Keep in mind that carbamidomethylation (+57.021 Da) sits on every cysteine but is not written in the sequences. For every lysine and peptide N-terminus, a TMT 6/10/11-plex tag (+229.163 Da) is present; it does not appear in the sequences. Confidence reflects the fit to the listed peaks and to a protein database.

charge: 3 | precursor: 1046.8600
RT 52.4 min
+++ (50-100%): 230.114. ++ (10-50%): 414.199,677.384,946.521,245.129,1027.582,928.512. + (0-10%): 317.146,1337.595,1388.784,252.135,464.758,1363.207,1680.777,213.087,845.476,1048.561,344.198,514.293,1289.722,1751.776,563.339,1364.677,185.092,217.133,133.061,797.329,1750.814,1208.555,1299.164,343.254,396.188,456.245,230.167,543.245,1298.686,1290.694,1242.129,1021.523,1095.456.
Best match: IGYNPATVPFVPISGWHGDNMLEPSPN (very high, 99%)
Modified residues: only the fixed ones; Molecular formula: C141[13C]4H213N34[15N]O41S; Bonds covered: 13 of 26; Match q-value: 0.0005; Specificity: one end was not made by the enzyme; Residues the ladder does not order: G2-Y3, P5-A6, V8-F10, P12-M21
Fragment matches: 133.061 = y1; 185.092 = int(PS); 213.087 = y2-NH3; 217.133 = int(PF-CO); 230.114 = y2; 245.129 = int(PF); 317.146 = y3; 343.254 = b1; 344.198 = int(VPF); 396.188 = y4-H2O; 414.199 = y4; 543.245 = y5; 563.339 = b3; 677.384 = b4; 845.476 = b6; 928.512 = b7-H2O; 946.521 = b7; 1027.582 = b8-H2O; 1242.129 = b21^2; 1289.722 = b10; 1363.207 = b23^2; 1388.784 = b11

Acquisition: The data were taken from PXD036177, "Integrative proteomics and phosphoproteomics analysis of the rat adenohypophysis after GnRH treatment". The biological material was derived from Rattus norvegicus. Proteolytic enzyme: trypsin. Acquisition details: instrument Q Exactive HF, fragmentation HCD.